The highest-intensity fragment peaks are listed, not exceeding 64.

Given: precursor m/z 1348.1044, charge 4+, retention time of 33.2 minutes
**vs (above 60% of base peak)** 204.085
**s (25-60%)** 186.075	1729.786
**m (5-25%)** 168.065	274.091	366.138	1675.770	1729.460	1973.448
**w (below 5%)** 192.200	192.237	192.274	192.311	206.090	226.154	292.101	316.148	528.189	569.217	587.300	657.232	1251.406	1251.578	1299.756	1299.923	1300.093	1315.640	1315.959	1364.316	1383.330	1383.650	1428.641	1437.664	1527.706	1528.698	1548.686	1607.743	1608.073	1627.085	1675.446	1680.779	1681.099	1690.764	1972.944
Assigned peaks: nothing assigned
Candidate peptides: no reliable match

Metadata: The digestion used trypsin. The spectra were recorded with HCD fragmentation.